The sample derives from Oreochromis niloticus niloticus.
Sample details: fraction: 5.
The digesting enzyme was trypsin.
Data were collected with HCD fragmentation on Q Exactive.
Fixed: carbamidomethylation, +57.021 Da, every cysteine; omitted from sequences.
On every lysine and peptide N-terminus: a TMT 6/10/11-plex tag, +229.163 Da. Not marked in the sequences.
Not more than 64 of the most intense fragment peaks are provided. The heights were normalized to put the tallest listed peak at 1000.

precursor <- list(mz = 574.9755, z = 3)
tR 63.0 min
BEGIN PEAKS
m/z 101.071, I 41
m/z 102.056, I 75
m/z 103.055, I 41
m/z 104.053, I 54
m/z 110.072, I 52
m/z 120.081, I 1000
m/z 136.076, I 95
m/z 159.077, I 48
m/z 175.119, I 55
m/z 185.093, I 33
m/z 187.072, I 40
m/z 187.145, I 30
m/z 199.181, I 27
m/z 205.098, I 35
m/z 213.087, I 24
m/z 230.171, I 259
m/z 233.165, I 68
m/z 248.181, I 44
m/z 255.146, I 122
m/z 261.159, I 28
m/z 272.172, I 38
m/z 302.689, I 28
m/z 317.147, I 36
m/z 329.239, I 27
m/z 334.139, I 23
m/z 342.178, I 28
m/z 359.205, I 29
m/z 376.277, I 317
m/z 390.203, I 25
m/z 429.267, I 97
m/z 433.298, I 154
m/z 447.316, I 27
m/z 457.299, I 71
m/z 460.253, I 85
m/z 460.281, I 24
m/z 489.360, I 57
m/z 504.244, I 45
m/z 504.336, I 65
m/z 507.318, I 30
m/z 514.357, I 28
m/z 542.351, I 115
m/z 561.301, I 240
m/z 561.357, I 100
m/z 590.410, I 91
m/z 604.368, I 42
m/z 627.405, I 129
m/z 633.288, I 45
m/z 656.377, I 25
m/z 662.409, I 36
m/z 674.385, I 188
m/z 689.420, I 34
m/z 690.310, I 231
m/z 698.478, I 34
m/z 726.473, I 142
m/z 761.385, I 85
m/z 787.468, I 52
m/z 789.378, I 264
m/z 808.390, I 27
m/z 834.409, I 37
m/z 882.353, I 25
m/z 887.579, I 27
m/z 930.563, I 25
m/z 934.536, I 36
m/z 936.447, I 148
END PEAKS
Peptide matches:
  CNEGVFLLTTSPR	99%
Calculated mass: 1721.8973 Da
Mass error: +4.2 ppm
Share of listed intensity explained: 59%
Cleavages seen: 12 of 12
Protein: Splicing factor proline/glutamine-rich (SFPQ, A0A669EHE7)
Species: Oreochromis niloticus
Order taken from the database: none
Explained peaks: imm(E) = 102.056; imm(F) = 120.081; int(EG-CO) = 159.077; y1 = 175.119; int(SP) = 185.093; int(EG) = 187.072; cleaved tag = 230.171; int(FL-CO) = 233.165; y2-NH3 = 255.146; int(FL) = 261.159; y2 = 272.172; y3-NH3 = 342.178; y3 = 359.205; b1 = 390.203; y4 = 460.253; b2 = 504.244; y5 = 561.301; b3 = 633.288; y6-H2O = 656.377; y6 = 674.385; b4 = 690.310; a5 = 761.385; y7 = 787.468; b5 = 789.378; y8 = 934.536; b6 = 936.447